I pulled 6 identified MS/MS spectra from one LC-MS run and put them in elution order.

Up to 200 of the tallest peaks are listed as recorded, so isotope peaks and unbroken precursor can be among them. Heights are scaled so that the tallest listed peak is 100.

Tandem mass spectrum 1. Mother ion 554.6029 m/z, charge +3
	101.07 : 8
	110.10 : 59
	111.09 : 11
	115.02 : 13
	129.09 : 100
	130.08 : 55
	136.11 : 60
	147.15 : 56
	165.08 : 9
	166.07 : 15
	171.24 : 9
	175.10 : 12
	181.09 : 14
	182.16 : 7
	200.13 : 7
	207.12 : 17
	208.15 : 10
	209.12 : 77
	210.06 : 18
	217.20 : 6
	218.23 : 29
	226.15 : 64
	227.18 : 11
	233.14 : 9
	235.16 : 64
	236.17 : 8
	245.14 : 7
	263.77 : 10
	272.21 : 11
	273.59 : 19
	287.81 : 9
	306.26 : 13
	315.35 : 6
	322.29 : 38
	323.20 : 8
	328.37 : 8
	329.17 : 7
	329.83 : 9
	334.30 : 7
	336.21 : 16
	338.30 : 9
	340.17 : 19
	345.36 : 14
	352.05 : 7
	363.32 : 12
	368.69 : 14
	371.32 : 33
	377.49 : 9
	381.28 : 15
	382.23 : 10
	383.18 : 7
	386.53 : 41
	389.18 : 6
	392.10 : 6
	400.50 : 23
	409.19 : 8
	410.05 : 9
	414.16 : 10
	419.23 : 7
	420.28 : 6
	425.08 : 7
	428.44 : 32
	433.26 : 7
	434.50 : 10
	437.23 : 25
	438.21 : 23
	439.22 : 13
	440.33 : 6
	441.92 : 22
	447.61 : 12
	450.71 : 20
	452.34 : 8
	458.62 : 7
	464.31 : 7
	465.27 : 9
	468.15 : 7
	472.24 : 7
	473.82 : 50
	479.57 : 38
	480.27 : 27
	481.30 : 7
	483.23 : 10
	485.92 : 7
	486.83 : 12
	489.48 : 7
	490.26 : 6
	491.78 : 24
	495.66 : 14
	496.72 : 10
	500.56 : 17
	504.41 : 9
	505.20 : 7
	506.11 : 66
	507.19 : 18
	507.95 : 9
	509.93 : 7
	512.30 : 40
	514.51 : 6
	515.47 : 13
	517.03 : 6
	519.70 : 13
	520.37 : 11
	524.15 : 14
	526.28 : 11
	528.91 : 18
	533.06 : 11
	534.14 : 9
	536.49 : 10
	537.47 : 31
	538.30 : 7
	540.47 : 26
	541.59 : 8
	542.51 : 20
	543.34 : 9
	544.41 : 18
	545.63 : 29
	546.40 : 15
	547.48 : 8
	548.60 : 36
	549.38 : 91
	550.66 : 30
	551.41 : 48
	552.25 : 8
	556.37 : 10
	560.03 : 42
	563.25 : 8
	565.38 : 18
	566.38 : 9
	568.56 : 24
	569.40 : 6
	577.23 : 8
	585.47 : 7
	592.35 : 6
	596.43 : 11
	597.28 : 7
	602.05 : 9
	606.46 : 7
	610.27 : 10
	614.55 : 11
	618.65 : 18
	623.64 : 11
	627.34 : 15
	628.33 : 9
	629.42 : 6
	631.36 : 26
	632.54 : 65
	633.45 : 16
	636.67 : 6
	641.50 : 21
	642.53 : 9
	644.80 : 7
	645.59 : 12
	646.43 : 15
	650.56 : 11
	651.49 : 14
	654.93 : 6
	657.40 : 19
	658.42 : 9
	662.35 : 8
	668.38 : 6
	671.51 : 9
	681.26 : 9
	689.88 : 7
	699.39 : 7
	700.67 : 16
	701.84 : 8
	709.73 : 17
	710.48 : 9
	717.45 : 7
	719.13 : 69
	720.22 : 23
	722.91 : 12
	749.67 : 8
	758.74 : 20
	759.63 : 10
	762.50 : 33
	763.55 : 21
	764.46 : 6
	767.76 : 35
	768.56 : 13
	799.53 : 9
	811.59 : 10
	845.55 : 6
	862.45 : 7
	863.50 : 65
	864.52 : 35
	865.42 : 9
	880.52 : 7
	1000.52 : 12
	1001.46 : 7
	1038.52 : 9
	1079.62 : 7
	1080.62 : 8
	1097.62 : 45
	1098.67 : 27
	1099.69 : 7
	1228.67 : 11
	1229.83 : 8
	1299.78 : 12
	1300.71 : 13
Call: KPHAMPHTMSYYAK
Certainty: 99%
Competing matches: none found
Chemical formula: C75H112N20O19S2; Error: +0.9 ppm; Species: Toxoplasma gondii; Precursor neutral mass: 1660.787 Da; Order not fixed by the main ion series: none
Matched peaks: 147.15 y1 +K | 218.23 y2 +A | 381.28 y3 +Y | 544.41 y4 +Y | 631.36 y5 +S | 762.50 y6 +M | 863.50 y7 +T | 1000.52 y8 +H | 1097.62 y9 +P | 549.38 y9^2 | 1228.67 y10 +M | 650.56 y11^2 +A | 719.13 y12^2 +H | 767.76 y13^2 +P | 512.30 y13^3 | 226.15 b2 +KP | 363.32 b3 +H | 565.38 b5 +AM | 662.35 b6 +P | 799.53 b7 +H | 400.50 b7^2 | 560.03 b10^2 +TMS | 722.91 b12^2 +YY | 129.09 y1-H2O | 1079.62 y9-H2O | 632.54 b11-H2O^2 | 641.50 b11^2 or y11-H2O^2 | 110.10 imm H | 136.11 imm Y | 763.55 y6 isotope | 864.52 y7 isotope | 1001.46 y8 isotope | 1098.67 y9 isotope | 1229.83 y10 isotope

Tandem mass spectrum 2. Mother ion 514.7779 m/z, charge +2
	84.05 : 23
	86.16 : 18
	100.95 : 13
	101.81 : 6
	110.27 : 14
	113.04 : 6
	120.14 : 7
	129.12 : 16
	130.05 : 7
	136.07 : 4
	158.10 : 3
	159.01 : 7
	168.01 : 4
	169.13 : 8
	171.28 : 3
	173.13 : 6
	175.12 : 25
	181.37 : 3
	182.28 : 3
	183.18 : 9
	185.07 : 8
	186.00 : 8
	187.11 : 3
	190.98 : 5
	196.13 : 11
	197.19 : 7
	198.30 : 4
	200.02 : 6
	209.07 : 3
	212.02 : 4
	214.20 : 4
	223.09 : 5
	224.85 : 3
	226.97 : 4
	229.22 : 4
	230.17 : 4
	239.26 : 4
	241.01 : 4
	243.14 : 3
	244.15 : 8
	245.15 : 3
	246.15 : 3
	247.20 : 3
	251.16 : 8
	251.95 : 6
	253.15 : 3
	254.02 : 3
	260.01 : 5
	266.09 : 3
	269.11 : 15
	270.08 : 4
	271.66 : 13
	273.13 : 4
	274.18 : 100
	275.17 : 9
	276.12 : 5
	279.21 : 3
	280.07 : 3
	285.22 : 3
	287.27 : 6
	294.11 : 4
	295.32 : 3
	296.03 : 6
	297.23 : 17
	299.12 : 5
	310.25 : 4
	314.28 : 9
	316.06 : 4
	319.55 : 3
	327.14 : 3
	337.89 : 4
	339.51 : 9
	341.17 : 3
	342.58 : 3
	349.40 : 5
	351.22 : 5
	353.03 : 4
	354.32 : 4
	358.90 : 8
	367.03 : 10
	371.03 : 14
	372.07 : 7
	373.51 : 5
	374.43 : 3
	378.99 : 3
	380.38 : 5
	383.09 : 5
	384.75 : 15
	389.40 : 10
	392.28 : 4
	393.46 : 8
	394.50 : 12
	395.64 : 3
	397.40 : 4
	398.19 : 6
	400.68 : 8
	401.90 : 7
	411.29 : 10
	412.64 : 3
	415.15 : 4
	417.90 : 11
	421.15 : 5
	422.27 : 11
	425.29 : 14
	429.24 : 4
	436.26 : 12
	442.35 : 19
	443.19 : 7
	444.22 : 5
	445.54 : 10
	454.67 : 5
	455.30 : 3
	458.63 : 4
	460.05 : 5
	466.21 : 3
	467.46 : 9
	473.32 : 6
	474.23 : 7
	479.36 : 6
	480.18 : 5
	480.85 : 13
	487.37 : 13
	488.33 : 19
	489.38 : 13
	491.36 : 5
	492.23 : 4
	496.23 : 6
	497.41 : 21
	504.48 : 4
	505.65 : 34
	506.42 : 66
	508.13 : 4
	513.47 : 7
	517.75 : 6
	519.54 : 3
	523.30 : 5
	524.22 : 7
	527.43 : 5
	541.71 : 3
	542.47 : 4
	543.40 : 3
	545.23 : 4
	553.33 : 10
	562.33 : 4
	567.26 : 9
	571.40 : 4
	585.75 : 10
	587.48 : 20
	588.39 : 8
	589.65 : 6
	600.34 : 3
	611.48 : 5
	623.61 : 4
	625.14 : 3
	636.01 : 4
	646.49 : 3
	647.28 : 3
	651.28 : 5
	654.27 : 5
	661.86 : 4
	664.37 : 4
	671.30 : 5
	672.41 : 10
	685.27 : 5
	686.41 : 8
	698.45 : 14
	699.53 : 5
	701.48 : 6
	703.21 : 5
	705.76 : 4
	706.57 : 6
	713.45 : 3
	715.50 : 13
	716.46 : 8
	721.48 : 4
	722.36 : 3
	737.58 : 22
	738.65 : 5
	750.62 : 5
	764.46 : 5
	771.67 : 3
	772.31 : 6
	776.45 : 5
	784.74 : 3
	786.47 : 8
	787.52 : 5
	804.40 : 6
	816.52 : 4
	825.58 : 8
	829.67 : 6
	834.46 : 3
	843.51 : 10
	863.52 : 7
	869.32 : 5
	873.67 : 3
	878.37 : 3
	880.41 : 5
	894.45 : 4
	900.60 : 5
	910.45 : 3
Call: QGGAQVVDVR
Certainty: 99%
Competing matches: none found
Chemical formula: C42H73N15O15; Error: +0.2 ppm; Species: Toxoplasma gondii; Precursor neutral mass: 1027.541 Da; Order not fixed by the main ion series: Q1-G2
Matched peaks: 175.12 y1 +R | 274.18 y2 +V | 389.40 y3 +D | 488.33 y4 +V | 587.48 y5 +V | 715.50 y6 +Q | 843.51 y8 +GA | 422.27 y8^2 | 243.14 b3 +QGG | 314.28 b4 +A | 442.35 b5 +Q | 698.45 y6-NH3 | 169.13 b2-NH3 | 297.23 b4-NH3 | 425.29 b5-NH3 | 505.65 p-H2O^2 | 443.19 b5 isotope | 588.39 y5 isotope | 699.53 y6-NH3 isotope | 716.46 y6 isotope

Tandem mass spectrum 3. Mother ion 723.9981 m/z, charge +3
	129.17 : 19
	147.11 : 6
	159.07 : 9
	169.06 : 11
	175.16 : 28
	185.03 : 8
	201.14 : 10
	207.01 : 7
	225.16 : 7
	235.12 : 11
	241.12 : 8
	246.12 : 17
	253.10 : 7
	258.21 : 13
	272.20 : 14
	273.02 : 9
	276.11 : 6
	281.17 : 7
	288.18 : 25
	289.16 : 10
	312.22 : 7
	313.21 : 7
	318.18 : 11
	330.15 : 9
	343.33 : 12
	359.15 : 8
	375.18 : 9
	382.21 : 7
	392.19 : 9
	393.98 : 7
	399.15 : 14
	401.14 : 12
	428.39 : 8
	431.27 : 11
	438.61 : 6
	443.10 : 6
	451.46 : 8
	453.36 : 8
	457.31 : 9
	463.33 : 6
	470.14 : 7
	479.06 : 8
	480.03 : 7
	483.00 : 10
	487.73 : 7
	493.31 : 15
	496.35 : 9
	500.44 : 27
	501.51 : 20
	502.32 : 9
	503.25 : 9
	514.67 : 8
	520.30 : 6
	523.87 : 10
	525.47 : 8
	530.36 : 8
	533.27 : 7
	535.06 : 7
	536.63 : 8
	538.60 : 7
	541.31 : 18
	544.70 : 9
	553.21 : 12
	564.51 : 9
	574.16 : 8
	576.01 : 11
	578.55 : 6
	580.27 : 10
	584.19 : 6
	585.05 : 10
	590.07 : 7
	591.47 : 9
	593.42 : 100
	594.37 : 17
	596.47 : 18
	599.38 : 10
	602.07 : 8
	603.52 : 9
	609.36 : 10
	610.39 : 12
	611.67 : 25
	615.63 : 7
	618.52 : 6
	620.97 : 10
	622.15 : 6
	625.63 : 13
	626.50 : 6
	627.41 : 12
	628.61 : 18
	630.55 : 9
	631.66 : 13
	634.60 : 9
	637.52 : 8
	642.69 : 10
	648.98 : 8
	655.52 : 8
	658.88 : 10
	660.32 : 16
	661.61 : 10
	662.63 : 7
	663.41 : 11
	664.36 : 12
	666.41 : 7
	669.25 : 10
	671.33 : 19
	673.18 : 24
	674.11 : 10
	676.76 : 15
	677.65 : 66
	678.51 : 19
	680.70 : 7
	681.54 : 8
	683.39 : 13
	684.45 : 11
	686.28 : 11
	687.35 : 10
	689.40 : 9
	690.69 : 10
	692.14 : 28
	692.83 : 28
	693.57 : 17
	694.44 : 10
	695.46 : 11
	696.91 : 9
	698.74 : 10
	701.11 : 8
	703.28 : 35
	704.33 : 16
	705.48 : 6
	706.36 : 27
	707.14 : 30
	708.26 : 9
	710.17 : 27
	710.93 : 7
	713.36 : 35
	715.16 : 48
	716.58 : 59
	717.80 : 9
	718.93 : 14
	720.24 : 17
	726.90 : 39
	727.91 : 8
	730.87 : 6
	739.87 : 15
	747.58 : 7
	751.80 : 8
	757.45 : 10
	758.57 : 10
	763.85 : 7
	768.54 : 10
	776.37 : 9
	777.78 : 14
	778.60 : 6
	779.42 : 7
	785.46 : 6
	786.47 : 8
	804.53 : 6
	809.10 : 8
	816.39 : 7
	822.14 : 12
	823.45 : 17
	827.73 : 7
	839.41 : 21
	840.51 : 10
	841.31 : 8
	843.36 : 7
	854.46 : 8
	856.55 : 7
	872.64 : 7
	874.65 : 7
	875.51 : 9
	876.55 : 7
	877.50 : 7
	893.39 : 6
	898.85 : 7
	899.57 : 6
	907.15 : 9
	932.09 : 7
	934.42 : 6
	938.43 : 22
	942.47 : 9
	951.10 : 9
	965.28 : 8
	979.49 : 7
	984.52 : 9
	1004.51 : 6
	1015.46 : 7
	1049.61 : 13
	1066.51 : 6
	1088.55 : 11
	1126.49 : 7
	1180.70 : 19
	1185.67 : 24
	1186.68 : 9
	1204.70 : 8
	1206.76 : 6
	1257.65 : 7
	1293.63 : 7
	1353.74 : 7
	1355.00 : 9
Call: TGEAEEEAPAPSEDEKPVER
Certainty: 99%
Competing matches: none found
Chemical formula: C89H140N24O39; Error: +0.7 ppm; Species: Toxoplasma gondii; Precursor neutral mass: 2168.972 Da; Order not fixed by the main ion series: T1-G2, E7-A8, P9-A10, S12-E13, E15-K16, P17-E19
Matched peaks: 175.16 y1 +R | 500.44 y4 +PVE | 757.45 y6 +EK | 872.64 y7 +D | 1088.55 y9 +SE | 1185.67 y10 +P | 593.42 y10^2 | 1353.74 y12 +PA | 677.65 y12^2 | 777.78 y14^2 +EA | 159.07 b2 +TG | 288.18 b3 +E | 359.15 b4 +A | 493.31 b10^2 | 854.46 y7-H2O | 1186.68 y10 isotope

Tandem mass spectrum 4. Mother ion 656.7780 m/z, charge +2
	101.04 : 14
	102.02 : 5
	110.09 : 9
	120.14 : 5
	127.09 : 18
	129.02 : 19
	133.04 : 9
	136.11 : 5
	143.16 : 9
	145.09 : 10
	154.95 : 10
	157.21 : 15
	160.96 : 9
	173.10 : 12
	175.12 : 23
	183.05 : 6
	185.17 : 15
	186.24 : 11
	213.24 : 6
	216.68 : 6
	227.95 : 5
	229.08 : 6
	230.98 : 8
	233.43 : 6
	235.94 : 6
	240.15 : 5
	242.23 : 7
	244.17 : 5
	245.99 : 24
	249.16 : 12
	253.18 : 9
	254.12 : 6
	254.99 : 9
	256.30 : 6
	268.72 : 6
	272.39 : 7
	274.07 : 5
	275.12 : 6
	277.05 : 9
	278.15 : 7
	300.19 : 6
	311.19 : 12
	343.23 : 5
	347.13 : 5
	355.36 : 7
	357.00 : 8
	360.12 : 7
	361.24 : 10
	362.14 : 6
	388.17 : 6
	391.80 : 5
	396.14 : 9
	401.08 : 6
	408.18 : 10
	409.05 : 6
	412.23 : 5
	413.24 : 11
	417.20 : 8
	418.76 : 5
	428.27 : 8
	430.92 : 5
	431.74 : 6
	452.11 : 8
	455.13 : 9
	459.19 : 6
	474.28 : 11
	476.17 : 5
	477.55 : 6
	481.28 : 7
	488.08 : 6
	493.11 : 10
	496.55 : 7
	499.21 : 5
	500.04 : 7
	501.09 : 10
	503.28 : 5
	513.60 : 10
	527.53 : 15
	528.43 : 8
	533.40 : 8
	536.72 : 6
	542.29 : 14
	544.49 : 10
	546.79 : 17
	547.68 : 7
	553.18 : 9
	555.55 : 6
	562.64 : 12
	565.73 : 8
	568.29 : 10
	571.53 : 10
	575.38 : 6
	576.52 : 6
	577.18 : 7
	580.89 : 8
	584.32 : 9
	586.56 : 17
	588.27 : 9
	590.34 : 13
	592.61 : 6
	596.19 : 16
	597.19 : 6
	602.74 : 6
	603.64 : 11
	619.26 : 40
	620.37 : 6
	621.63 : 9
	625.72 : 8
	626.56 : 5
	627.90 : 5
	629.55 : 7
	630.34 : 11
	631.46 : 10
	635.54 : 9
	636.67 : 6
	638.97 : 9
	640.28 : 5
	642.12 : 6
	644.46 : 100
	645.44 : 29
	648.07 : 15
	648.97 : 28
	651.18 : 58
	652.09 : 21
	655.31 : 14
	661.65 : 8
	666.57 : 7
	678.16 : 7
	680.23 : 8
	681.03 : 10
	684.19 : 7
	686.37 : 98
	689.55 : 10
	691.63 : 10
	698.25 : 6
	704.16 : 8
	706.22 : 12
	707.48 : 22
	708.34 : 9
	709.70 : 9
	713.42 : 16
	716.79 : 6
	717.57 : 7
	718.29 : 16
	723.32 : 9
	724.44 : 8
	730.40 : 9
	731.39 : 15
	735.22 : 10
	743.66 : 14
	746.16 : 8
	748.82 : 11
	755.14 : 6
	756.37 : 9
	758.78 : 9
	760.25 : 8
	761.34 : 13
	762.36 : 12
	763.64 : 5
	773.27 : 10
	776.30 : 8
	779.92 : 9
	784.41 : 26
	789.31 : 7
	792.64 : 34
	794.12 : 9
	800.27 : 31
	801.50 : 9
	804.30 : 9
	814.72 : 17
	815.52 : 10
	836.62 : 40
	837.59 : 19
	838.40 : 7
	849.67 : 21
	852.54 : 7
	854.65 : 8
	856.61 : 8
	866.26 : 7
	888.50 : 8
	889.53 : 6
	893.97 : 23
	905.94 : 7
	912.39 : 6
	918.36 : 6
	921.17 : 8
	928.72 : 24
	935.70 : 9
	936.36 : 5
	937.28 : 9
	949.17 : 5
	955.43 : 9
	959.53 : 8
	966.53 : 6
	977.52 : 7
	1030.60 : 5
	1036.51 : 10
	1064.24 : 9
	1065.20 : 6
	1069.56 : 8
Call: EFTVEC(+57.02)ADGER
Certainty: 90%
Competing matches: none found
Chemical formula: C53H81N15O22S; Error: +1.0 ppm; Species: Toxoplasma gondii; Precursor neutral mass: 1311.541 Da; Order not fixed by the main ion series: E1-F2, C6-D8, G9-E10
Matched peaks: 175.12 y1 +R | 361.24 y3 +GE | 707.48 y6 +C(+57.02)AD | 836.62 y7 +E | 935.70 y8 +V | 1036.51 y9 +T | 477.55 b4 | 249.16 a2 | 648.07 p-H2O^2 | 708.34 y6 isotope

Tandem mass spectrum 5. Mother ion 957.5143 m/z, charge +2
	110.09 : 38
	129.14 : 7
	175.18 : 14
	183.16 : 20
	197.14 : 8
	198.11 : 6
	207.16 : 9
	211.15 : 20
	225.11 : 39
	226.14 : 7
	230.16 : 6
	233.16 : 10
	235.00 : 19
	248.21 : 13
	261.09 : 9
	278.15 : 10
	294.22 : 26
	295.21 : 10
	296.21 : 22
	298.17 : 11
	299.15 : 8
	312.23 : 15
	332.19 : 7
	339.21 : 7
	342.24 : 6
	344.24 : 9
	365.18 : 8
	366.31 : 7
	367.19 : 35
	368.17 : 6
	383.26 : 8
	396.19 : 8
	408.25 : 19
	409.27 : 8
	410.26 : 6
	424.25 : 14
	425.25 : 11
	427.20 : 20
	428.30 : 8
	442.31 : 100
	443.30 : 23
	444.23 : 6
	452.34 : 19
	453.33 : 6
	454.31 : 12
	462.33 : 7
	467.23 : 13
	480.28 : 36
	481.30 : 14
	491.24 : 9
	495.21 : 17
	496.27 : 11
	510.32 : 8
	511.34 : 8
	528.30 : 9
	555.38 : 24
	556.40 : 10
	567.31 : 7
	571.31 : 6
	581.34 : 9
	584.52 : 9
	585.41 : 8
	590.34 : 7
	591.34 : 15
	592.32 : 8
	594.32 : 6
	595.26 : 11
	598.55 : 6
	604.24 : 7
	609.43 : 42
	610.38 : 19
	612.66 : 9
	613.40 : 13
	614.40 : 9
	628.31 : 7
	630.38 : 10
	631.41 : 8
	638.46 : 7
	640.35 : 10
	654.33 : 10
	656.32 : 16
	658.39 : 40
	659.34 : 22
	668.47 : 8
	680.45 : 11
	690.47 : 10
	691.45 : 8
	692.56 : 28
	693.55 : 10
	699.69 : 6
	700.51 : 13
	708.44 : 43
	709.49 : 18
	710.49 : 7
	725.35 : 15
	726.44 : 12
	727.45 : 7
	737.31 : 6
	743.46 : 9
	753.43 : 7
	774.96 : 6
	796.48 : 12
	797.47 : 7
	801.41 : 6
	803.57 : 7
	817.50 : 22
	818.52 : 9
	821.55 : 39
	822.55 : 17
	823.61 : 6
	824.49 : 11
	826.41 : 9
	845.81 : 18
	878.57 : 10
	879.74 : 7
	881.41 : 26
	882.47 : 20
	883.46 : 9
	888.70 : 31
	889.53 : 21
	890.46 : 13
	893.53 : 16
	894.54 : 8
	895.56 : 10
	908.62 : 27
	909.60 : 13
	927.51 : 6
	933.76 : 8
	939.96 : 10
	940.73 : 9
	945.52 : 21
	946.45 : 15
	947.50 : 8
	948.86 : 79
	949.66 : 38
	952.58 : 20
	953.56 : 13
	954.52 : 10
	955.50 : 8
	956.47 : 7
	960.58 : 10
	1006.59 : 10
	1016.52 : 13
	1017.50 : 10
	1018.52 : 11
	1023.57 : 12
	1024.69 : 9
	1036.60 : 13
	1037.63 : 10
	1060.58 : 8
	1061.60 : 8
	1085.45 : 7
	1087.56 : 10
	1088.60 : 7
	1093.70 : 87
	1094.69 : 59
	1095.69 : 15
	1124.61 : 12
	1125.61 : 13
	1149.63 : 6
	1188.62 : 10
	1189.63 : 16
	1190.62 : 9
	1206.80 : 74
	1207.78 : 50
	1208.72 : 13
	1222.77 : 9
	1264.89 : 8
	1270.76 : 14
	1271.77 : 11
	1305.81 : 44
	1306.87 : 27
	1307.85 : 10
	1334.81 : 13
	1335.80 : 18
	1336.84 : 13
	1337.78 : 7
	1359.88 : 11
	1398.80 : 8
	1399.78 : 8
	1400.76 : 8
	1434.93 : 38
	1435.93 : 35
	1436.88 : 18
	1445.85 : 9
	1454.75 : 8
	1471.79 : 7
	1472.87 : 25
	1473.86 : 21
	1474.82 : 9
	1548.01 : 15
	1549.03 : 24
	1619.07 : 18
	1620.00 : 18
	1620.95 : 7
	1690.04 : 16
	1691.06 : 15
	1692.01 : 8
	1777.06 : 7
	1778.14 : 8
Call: HSAALEVLGQSEHLPGLR
Certainty: 99%
Competing matches: none found
Chemical formula: C83H136N26O26; Error: +1.1 ppm; Species: Toxoplasma gondii; Precursor neutral mass: 1913.014 Da; Order not fixed by the main ion series: S11-E12, P15-L17
Matched peaks: 175.18 y1 +R | 442.31 y4 +PGL | 555.38 y5 +L | 692.56 y6 +H | 908.62 y8 +SE | 1036.60 y9 +Q | 1093.70 y10 +G | 1206.80 y11 +L | 1305.81 y12 +V | 1434.93 y13 +E | 1548.01 y14 +L | 1619.07 y15 +A | 1690.04 y16 +A | 845.81 y16^2 | 1777.06 y17 +S | 225.11 b2 +HS | 296.21 b3 +A | 367.19 b4 +A | 480.28 b5 +L | 609.43 b6 +E | 708.44 b7 +V | 878.57 b9 +LG | 1006.59 b10 +Q | 1222.77 b12 +SE | 1472.87 b14 +HL | 207.16 b2-H2O | 278.15 b3-H2O | 462.33 b5-H2O | 591.34 b6-H2O | 690.47 b7-H2O | 197.14 a2 | 339.21 a4 | 452.34 a5 | 821.55 y7 or b8 | 948.86 p-H2O^2 | 368.17 b4 isotope | 443.30 y4 isotope | 481.30 b5 isotope | 556.40 y5 isotope | 610.38 b6 isotope | 693.55 y6 isotope | 709.49 b7 isotope | 879.74 b9 isotope | 909.60 y8 isotope | 1037.63 y9 isotope | 1094.69 y10 isotope | 1207.78 y11 isotope | 1306.87 y12 isotope | 1435.93 y13 isotope | 1473.86 b14 isotope | 1620.00 y15 isotope | 1691.06 y16 isotope | 1778.14 y17 isotope

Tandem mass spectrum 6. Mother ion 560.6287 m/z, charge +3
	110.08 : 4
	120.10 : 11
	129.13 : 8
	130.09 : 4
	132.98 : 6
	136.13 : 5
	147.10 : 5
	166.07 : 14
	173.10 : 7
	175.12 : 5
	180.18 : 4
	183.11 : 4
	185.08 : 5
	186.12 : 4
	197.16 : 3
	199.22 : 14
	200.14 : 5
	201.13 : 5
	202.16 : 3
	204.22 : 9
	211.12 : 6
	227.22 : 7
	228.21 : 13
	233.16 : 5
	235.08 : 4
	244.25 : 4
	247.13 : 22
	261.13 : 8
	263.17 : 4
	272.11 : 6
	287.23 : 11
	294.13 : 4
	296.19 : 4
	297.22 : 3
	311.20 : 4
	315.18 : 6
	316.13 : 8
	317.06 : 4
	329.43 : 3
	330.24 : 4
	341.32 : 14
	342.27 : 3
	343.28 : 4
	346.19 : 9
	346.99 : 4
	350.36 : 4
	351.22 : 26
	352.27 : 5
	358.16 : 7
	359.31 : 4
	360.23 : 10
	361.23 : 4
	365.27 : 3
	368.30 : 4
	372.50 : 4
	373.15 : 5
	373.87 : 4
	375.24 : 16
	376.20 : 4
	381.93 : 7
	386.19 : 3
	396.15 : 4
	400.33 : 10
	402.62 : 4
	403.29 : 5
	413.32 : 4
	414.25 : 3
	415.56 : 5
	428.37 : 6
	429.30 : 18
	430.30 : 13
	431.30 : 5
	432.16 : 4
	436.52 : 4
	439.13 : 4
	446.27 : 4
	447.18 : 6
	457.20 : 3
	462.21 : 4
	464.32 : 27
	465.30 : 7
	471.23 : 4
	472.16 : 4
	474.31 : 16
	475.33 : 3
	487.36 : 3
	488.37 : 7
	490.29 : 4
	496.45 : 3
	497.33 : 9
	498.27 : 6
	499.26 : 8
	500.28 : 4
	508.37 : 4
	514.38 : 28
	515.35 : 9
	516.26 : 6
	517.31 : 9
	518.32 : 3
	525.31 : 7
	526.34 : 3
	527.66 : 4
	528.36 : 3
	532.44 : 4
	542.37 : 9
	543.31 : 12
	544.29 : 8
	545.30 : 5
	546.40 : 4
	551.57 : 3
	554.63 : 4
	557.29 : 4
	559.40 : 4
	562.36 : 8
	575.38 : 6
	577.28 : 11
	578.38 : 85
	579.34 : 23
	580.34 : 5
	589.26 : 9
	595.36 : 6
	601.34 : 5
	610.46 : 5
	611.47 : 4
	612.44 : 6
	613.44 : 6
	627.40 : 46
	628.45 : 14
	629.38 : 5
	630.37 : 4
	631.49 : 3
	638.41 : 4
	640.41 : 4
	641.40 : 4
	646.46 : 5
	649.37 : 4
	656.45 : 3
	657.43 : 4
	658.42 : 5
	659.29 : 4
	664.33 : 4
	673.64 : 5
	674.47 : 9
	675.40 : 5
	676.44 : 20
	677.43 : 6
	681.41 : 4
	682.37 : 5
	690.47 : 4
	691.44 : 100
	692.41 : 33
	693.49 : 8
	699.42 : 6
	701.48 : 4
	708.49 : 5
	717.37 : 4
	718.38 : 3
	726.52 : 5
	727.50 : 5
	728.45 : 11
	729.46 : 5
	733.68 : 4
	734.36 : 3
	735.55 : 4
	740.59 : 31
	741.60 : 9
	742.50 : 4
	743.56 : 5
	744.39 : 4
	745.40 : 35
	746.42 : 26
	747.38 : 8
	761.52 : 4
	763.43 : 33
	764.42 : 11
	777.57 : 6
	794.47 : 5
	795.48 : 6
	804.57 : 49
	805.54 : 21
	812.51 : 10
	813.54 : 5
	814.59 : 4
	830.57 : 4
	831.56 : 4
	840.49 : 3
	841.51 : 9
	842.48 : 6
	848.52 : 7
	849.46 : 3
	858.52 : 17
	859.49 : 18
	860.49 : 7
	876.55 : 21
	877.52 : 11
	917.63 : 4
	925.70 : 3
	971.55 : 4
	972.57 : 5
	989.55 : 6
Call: VM(+15.99)LNSDSLLLNLM(+15.99)GK
Certainty: 99%
Competing matches: none found
Chemical formula: C71H126N18O24S2; Error: +0.5 ppm; Species: Toxoplasma gondii; Precursor neutral mass: 1678.864 Da; Order not fixed by the main ion series: V1-M2, S5-D6, G14-K15
Matched peaks: 204.22 y2 +GK | 351.22 y3 +M(+15.99) | 464.32 y4 +L | 578.38 y5 +N | 691.44 y6 +L | 804.57 y7 +L | 917.63 y8 +L | 247.13 b2 +VM(+15.99) | 360.23 b3 +L | 474.31 b4 +N | 676.44 b6 +SD | 763.43 b7 +S | 876.55 b8 +L | 989.55 b9 +L | 674.47 y6-NH3 | 745.40 b7-H2O | 858.52 b8-H2O | 352.27 y3 isotope | 361.23 b3 isotope | 465.30 y4 isotope | 475.33 b4 isotope | 579.34 y5 isotope | 675.40 y6-NH3 isotope | 677.43 b6 isotope | 692.41 y6 isotope | 764.42 b7 isotope | 805.54 y7 isotope | 877.52 b8 isotope

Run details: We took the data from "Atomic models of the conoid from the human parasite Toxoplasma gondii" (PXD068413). Organism of origin: Toxoplasma gondii. Digestion protease: trypsin. Acquired on Orbitrap Eclipse. Expect fragment mass errors of up to 0.5 m/z.